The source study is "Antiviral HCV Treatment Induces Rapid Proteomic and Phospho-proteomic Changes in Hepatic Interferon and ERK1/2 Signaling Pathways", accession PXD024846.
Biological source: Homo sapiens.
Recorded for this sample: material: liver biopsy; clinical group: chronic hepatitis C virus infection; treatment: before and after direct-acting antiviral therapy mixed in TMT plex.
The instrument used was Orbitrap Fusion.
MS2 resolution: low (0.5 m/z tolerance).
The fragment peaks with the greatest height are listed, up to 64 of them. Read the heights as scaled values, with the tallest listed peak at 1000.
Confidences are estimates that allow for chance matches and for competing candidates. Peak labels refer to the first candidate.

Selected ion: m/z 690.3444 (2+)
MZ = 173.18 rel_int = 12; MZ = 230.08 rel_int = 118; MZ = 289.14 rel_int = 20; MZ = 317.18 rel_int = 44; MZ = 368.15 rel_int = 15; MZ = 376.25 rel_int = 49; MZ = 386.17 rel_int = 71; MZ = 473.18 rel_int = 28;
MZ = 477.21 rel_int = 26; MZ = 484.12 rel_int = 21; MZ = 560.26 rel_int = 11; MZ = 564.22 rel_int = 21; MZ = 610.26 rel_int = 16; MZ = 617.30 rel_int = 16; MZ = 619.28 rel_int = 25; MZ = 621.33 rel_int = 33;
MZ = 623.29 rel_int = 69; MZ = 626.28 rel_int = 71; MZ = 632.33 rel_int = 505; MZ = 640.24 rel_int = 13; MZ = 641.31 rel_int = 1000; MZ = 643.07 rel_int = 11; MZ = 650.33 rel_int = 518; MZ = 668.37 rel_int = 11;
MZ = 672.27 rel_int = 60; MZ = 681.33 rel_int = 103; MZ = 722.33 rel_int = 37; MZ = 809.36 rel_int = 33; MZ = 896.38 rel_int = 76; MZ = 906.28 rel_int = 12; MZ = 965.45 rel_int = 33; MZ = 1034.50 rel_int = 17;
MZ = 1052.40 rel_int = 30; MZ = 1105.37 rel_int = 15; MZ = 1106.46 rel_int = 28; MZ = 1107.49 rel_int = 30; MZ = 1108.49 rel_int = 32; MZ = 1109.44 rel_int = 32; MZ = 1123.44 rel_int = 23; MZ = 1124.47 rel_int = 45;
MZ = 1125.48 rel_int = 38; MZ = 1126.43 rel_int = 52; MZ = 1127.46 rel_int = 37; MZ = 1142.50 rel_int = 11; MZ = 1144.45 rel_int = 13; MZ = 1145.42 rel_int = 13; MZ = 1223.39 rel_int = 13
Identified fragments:
- y(1) +K[TMT6plex], 376.25
- y(2) +T, 477.21
- y(3) +S, 564.22
- y(4) +G, 621.33
- y(5) +T, 722.33
- y(6) +S, 809.36
- y(7) +S, 896.38
- b(1) +[TMT6plex]-S, 317.18
- b(2) +S[Phospho], 484.12
- y(8)-98, 965.45
- b(2)-98, 386.17
- b(3)-98, 473.18
- b(4)-98, 560.26
- b(4)-18, 640.24
- b(8)-98, 906.28
- a(1), 289.14
- precursor-98^2, 641.31
- precursor-18^2, 681.33
Top candidate: [TMT6plex]-SS[Phospho]SSTGSTK[TMT6plex], probable
Modifications: a TMT 6/10/11-plex tag on the N-terminus, phosphorylation on S2 and a TMT 6/10/11-plex tag on K9; Molecular formula: C47[13C]8H97N12[15N]2O24P; Calculated mass: 1378.6747 Da; Explained intensity: 46%; Bond coverage: 8 of 8; Taxon: Homo sapiens; Measured neutral mass: 1378.674 Da; Residues whose order the peaks leave open: none